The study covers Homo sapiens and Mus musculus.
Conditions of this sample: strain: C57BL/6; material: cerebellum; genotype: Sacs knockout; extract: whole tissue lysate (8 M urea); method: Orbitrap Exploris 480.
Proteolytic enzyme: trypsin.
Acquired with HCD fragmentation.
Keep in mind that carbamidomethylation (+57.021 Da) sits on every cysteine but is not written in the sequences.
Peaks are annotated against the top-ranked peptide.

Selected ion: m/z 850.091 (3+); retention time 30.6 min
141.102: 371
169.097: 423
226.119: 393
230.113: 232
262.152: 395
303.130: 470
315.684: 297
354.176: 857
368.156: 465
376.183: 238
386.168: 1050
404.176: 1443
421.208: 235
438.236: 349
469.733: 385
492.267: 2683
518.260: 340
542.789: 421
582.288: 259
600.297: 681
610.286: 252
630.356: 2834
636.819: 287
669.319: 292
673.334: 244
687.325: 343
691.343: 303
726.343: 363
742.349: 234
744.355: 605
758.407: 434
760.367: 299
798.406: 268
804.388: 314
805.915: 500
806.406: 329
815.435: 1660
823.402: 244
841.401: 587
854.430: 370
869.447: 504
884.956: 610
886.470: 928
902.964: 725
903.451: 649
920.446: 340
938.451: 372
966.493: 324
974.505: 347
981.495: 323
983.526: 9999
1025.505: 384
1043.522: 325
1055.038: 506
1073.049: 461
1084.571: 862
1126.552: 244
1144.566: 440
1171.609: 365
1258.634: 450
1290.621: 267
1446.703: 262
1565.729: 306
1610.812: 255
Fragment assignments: 262.152 -> y_2 +SR, 630.356 -> y_6, 315.684 -> y_6 2+, 758.407 -> y_7 +Q, 815.435 -> y_8 +G, 886.470 -> y_9 +A, 983.526 -> y_10 +P, 492.267 -> y_10 2+, 1084.571 -> y_11 +T, 542.789 -> y_11 2+, 1171.609 -> y_12 +S, 1258.634 -> y_13 +S, 1610.812 -> y_17, 805.915 -> y_17 2+, 854.430 -> y_18 2+ +P, 902.964 -> y_19 2+ +P, 1073.049 -> y_23 2+, 303.130 -> b_4, 404.176 -> b_5 +T, 600.297 -> b_7 +PV, 687.325 -> b_8 +S, 744.355 -> b_9 +G, 841.401 -> b_10 +P, 938.451 -> b_11 +P, 1290.621 -> b_15, 1565.729 -> b_18 +SST, 798.406 -> y_8-NH3, 869.447 -> y_9-NH3, 966.493 -> y_10-NH3, 386.168 -> b_5-H2O, 582.288 -> b_7-H2O, 669.319 -> b_8-H2O, 726.343 -> b_9-H2O, 823.402 -> b_10-H2O, 920.446 -> b_11-H2O, 1446.703 -> b_17-H2O, 376.183 -> a_5, 141.102 -> internal PA-CO, 169.097 -> internal PA, 226.119 -> internal QP, 230.113 -> internal GAT, 354.176 -> internal PAGQ, 438.236 -> internal PVSGP
Potential peptides:
#1 SSGATPVSGPPPPSASSTPAGQPTAVSR: firm
Modifications: none
Chemical formula: C107H174N32O40
Intensity explained: 83%
Cleavages seen: 16 of 27
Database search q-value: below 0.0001
Order not shown by the fragments: S1-A4, P6-V7, P12-A15, P23-V26, S27-R28